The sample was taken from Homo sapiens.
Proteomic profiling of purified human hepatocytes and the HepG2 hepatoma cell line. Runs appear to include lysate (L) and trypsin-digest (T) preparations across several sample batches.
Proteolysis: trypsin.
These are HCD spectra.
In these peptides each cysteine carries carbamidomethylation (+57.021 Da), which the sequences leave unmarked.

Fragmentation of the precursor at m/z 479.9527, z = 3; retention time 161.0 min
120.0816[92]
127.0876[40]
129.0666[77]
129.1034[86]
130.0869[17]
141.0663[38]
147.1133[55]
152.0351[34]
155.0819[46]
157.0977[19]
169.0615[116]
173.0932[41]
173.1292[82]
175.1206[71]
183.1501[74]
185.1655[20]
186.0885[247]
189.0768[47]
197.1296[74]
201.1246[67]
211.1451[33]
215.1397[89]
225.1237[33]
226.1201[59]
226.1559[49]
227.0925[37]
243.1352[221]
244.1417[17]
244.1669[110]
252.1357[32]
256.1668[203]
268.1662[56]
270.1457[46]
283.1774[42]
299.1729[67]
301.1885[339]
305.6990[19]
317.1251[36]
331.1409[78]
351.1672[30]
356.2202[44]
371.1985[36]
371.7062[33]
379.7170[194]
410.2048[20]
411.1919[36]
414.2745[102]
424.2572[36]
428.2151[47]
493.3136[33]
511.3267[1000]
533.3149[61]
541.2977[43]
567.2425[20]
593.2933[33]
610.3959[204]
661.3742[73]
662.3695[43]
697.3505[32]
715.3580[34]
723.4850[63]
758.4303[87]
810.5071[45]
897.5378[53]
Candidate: GQLEISSLVPLGPK (almost certain)
Molecular formula: C65H112N16O20 | Precursor mass error: +8.6 ppm | Explained intensity: 73% | Backbone bonds with an ion: 12 of 13 | Observed mass: 1436.836 Da | Residues the ladder does not order: G1-Q2
Annotation: y1 = 147.1133, y2 = 244.1669, y3 = 301.1885, y4 = 414.2745, y5 = 511.3267, y5(2+) = 256.1668, y6 = 610.3959, y6(2+) = 305.6990, y7 = 723.4850, y8 = 810.5071, y9 = 897.5378, b2 = 186.0885, b3 = 299.1729, b4 = 428.2151, b5 = 541.2977, b7 = 715.3580, y1-H2O = 129.1034, y1-NH3 = 130.0869, y2-H2O = 226.1559, y3-H2O = 283.1774, b2-NH3 = 169.0615, b4-H2O = 410.2048, b4-NH3 = 411.1919, b7-H2O = 697.3505, internal GP-CO = 127.0876, internal GP = 155.0819, internal IS-CO = 173.1292, internal PL-CO = 183.1501, internal VP = 197.1296, internal IS = 201.1246, internal PL = 211.1451, internal LE-CO = 215.1397, internal LE-H2O = 225.1237, internal LE = 243.1352, internal PLG = 268.1662, internal LEI = 356.2202